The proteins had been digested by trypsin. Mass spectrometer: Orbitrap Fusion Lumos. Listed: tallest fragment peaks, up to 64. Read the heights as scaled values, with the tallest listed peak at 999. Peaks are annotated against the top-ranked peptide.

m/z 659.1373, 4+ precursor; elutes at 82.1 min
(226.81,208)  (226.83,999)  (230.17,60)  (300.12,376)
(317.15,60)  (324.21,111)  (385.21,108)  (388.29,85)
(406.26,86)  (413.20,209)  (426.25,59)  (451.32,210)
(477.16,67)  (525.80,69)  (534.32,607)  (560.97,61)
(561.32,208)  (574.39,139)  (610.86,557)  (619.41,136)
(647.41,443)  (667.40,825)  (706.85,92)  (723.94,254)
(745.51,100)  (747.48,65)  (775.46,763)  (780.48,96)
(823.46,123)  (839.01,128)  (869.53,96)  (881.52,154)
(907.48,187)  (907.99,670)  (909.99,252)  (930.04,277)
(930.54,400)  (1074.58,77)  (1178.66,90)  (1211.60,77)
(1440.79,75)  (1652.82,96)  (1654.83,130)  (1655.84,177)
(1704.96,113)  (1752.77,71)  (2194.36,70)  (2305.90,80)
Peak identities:
667.40: y10^2
775.46: b5
534.32: b3
610.86: y9^2
647.41: b4
930.54: y15^2 isotope
300.12: int(PSD)
930.04: y15^2
723.94: y11^2
451.32: y1
413.20: int(PSDL)
561.32: y8^2
881.52: y14^2
619.41: a4
823.46: y5
780.48: y12^2
406.26: b1
1074.58: b8
525.80: y7^2
Plausible peptides:
- [+304.2071]-TAGLQPSDLIIVAARPSMGK[+304.2071] - 99%
Mods: a TMTpro tag on the N-terminus and a TMTpro tag on K20; Molecular formula: C104[13C]14H203N27[15N]4O33S; Monoisotopic mass: 2632.5231 Da; Precursor mass error: -1.2 ppm; Matched intensity: 56%; Observed mass: 2632.520 Da